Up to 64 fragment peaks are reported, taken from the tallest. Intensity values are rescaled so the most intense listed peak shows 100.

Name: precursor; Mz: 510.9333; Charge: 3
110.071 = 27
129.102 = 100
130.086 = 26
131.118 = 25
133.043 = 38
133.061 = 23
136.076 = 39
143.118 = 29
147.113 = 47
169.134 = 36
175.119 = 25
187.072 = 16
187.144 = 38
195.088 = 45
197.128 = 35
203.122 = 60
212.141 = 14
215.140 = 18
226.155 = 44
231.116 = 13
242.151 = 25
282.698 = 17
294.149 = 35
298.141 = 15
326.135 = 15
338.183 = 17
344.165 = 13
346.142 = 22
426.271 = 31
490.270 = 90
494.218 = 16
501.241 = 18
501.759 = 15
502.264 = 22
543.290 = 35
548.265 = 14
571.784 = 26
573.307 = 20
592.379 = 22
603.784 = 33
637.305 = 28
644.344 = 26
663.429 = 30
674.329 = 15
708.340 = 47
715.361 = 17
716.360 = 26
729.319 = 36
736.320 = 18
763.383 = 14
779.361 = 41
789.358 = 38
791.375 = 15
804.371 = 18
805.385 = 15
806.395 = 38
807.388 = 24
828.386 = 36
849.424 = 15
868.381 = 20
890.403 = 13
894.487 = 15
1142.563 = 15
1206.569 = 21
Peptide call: VPKPVAAC[Carbamidomethyl]AM[Oxidation]PVM[Oxidation]K
Posterior probability: 0.99
PTMs: carbamidomethylation on C8, oxidation on M10 and oxidation on M13
Precursor mass error: +0.8 ppm
Observed mass: 1529.778 Da
Fragment ions: y1 = 147.113, y2 = 294.149, y4 = 490.270, y5 = 637.305, y6 = 708.340, y7 = 868.381, y11 = 1206.569, y11^2 = 603.784, y13^2 = 716.360, b2 = 197.128, b6 = 592.379, b7 = 663.429, b9 = 894.487, y1-H2O = 129.102, y1-NH3 = 130.086, y4-CH4SO = 426.271, y5-CH4SO = 573.307, y6-CH4SO = 644.344, y7-CH4SO = 804.371, y11-CH4SO = 1142.563, a2 = 169.134, int. VAA = 242.151, int. M[Oxidation]PV = 344.165, Imm-C(cam) = 133.043

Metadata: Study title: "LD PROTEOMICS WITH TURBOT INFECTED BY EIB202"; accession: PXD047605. Derived from Scophthalmus maximus. Recorded for this sample: material: liver lipid droplets; time: 48 hours post-injection; treatment: PBS injection (control). Digestion of the proteins employed trypsin. Fragment spectra were generated by HCD and measured on Q Exactive HF.